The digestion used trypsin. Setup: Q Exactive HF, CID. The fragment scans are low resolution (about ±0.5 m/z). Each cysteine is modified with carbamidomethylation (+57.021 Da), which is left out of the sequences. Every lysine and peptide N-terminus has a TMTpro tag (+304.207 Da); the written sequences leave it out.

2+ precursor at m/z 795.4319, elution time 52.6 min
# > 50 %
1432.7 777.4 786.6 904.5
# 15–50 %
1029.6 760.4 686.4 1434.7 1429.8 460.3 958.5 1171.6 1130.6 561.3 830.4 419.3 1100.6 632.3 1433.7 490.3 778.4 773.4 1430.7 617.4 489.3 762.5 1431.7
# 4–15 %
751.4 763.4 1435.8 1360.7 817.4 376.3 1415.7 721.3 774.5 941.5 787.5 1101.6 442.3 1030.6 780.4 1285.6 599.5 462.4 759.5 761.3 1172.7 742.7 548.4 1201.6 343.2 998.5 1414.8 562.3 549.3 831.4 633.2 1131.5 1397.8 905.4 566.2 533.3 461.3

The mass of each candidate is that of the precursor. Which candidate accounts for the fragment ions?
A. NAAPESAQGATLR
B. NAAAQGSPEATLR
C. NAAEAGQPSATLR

B, peptide NAAAQGSPEATLR. b and y ions matched in the spectrum: 11 for A, 18 for B and 11 for C.

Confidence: 99%
Peak identities: 786.6 = precursor-H2O++, 904.5 = b(7), 1029.6 = y(10), 760.4 = b(5), 686.4 = y(6), 460.3 = y(4), 958.5 = y(9), 1171.6 = y(12), 1130.6 = b(9), 561.3 = b(3), 830.4 = y(8), 419.3 = b(1), 1100.6 = y(11), 632.3 = b(4), 490.3 = b(2), 773.4 = y(7), 817.4 = b(6), 1415.7 = b(12), 774.5 = y(7) isotope, 941.5 = y(9)-NH3, 1101.6 = y(11) isotope, 442.3 = y(4)-H2O, 1030.6 = y(10) isotope, 1285.6 = b(11)-NH3, 462.4 = a(2), 761.3 = b(5) isotope, 1172.7 = y(12) isotope, 1201.6 = b(10), 562.3 = b(3) isotope, 831.4 = y(8) isotope, 633.2 = b(4) isotope, 1131.5 = b(9) isotope, 1397.8 = b(12)-H2O, 905.4 = b(7) isotope, 533.3 = a(3), 461.3 = y(4) isotope